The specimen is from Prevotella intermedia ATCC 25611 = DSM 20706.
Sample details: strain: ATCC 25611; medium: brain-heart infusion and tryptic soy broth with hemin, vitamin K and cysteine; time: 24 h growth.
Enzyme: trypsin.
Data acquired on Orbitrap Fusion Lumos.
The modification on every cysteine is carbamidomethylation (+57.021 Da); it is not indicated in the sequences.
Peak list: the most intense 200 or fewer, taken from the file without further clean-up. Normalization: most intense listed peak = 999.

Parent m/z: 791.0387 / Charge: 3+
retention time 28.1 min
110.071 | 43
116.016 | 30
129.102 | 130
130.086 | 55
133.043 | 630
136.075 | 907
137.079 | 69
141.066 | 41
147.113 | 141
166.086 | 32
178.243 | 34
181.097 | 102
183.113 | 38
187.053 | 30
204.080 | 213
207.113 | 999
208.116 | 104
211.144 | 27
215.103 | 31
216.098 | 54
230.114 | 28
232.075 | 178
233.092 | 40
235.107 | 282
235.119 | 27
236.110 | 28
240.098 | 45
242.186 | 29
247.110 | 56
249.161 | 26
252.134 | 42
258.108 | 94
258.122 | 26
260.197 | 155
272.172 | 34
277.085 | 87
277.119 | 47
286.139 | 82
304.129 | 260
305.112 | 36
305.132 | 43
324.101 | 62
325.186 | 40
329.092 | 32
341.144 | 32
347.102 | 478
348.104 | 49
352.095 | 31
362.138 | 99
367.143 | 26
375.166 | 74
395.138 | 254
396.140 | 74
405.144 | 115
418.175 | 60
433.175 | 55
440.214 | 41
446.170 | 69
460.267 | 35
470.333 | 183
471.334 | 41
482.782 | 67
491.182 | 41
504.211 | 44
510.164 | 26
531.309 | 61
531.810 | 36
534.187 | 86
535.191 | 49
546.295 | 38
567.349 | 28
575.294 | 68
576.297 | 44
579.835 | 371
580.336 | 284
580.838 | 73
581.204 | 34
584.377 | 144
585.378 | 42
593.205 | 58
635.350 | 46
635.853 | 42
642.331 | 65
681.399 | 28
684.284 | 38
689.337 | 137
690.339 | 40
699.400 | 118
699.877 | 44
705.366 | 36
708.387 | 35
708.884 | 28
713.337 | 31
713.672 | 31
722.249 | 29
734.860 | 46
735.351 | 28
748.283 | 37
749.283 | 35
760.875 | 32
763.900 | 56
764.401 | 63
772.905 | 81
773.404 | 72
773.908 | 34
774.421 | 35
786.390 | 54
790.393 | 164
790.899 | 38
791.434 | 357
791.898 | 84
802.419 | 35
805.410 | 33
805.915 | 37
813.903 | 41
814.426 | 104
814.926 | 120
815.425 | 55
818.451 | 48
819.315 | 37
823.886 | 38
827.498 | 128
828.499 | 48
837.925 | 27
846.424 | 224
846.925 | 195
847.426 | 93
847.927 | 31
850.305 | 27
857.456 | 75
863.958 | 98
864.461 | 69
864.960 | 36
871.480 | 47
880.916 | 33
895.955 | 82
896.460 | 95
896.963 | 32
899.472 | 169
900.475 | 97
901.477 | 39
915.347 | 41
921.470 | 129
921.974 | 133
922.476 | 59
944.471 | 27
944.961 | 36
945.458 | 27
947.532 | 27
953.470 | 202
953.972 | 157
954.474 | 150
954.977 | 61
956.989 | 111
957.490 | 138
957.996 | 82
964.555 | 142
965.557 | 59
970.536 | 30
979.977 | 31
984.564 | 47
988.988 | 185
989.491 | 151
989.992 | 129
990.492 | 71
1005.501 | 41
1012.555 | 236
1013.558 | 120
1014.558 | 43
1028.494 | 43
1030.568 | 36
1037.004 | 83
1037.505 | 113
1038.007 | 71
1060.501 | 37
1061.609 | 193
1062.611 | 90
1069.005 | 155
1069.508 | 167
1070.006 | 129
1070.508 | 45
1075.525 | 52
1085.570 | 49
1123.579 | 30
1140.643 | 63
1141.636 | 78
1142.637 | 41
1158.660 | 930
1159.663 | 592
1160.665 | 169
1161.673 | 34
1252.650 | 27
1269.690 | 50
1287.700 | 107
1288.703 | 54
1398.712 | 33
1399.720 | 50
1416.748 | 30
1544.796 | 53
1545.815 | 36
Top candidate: AYCADVM[Oxidation]EQEPPHKDNPLLK
Probability correct: 0.99
Modifications: oxidation on M7; Bond coverage: 17 of 19; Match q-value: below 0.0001
Marked peaks: 110.07: immonium H, 129.10: y1-H2O, 130.09: y1-NH3, 133.04: immonium C(cam), 136.08: immonium Y, 137.08: immonium Y 13C, 147.11: y1, 204.08: int. CA-CO, 207.11: a2, 208.12: a2 13C, 211.14: int. PL, 215.10: int. DV, 230.11: int. EQ-CO, 232.08: int. CA, 235.11: b2, 235.12: int. PH, 236.11: b2 13C, 240.10: int. EQ-H2O, 242.19: y2-H2O, 247.11: int. VM[Oxidation], 258.11: int. EQ, 260.20: y2, 277.09: int. M[Oxidation]E, 286.14: int. ADV, 324.10: int. YC, 325.19: int. NPL, 347.10: int. CAD, 348.10: int. CAD 13C, 362.14: int. DVM[Oxidation], 367.14: a3, 395.14: b3, 396.14: b3 13C, 405.14: int. M[Oxidation]EQ, 433.18: int. ADVM[Oxidation], 440.21: int. DNPL, 446.17: int. CADV, 460.27: int. PPHK, 470.33: y4, 471.33: y4 13C, 482.78: y8++, 491.18: int. DVM[Oxidation]E, 504.21: int. VM[Oxidation]EQ, 510.16: int. YCAD, 531.31: y9++, 531.81: y9++ 13C, 534.19: int. M[Oxidation]EQE, 535.19: int. M[Oxidation]EQE 13C, 567.35: y5-NH3, 575.29: int. PPHKD, 576.30: int. PPHKD 13C, 579.84: y10++, 580.34: y10++ 13C, 580.84: y10++ 13C2, 581.20: b5, 584.38: y5, 585.38: y5 13C, 635.35: y11-H2O++, 635.85: y11-H2O++ 13C, 681.40: y6-H2O, 689.34: int. PPHKDN, 690.34: int. PPHKDN 13C, 699.40: y6, 699.88: y12-NH3++, 708.39: y12++, 708.88: y12++ 13C, 763.90: y13-H2O++, 764.40: y13-H2O++ 13C, 772.91: y13++, 773.40: y13++ 13C, 773.91: y13++ 13C2, 814.43: y14-CH4SO++, 814.93: y14-CH4SO++ 13C, 815.43: y14-CH4SO++ 13C2, 827.50: y7, 828.50: y7 13C, 846.42: y14++, 846.93: y14++ 13C, 847.43: y14++ 13C2, 847.93: y14++ 13C3, 863.96: y15-CH4SO++, 864.46: y15-CH4SO++ 13C, 864.96: y15-CH4SO++ 13C2, 895.96: y15++, 896.46: y15++ 13C, 896.96: y15++ 13C2, 921.47: y16-CH4SO++, 921.97: y16-CH4SO++ 13C, 922.48: y16-CH4SO++ 13C2, 944.47: y16-H2O++, 944.96: y16-NH3++, 945.46: y16-NH3++ 13C, 947.53: y8-NH3, 953.47: y16++, 953.97: y16++ 13C, 954.47: y16++ 13C2, 954.98: y16++ 13C3, 956.99: y17-CH4SO++, 957.49: y17-CH4SO++ 13C, 958.00: y17-CH4SO++ 13C2, 964.56: y8, 965.56: y8 13C, 979.98: y17-H2O++, 988.99: y17++, 989.49: y17++ 13C, 989.99: y17++ 13C2, 990.49: y17++ 13C3, 1037.00: y18-CH4SO++, 1037.51: y18-CH4SO++ 13C, 1038.01: y18-CH4SO++ 13C2, 1060.50: y18-NH3++, 1061.61: y9, 1062.61: y9 13C, 1069.01: y18++, 1069.51: y18++ 13C, 1070.01: y18++ 13C2, 1070.51: y18++ 13C3, 1140.64: y10-H2O, 1141.64: y10-NH3, 1142.64: y10-NH3 13C, 1158.66: y10, 1159.66: y10 13C, 1160.67: y10 13C2, 1161.67: y10 13C3, 1269.69: y11-H2O, 1287.70: y11, 1288.70: y11 13C, 1544.80: y13
Probable second peptide in the scan: IYGYDISKPANNAR, charge 2, m/z 791.40; its peaks: 642.33: y6, 857.46: y8, 970.54: y9, 1085.57: y10